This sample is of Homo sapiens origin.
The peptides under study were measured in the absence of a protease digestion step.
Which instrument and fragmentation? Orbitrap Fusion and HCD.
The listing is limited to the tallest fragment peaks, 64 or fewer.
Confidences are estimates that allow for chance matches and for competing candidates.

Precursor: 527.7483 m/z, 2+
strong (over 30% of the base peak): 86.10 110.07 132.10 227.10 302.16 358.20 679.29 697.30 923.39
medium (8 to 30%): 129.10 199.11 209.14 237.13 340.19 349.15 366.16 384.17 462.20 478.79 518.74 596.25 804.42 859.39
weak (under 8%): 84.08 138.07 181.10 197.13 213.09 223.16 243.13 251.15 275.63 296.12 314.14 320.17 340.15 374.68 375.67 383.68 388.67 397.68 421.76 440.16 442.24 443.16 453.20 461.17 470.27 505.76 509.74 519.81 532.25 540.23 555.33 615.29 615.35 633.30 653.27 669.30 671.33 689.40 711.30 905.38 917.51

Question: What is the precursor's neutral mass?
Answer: 1053.482 Da [(m/z − 1.00728) × 2].

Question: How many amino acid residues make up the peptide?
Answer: 9 residues in total.

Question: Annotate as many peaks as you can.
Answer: 132.10: y1; 358.20: y3; 671.33: y6; 237.13: b2; 384.17: b3; 596.25: b5; 697.30: b6; 349.15: b6++; 397.68: b7++; 923.39: b8; 462.20: b8++; 243.13: y2-H2O; 340.19: y3-H2O; 320.17: b3-CH4SO; 366.16: b3-H2O; 532.25: b5-CH4SO; 633.30: b6-CH4SO; 679.29: b6-H2O; 340.15: b6-H2O++; 388.67: b7-H2O++; 859.39: b8-CH4SO; 905.38: b8-H2O; 453.20: b8-H2O++; 209.14: a2; 669.30: a6; 518.74: precursor-H2O++; 181.10: int TP-H2O; 199.11: int TP; 213.09: int PD; 227.10: int PE; 296.12: int PDT-H2O; 314.14: int PDT; 461.17: int M[+15.9949]PDT; 540.23: int PDTPE; 86.10: imm L/I; 110.07: imm H

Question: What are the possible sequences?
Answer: HVM[+15.9949]PDTPEI, 0.99

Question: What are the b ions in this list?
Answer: b2, b3, b5, b6, b7 and b8.

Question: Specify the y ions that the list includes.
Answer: y1, y3 and y6.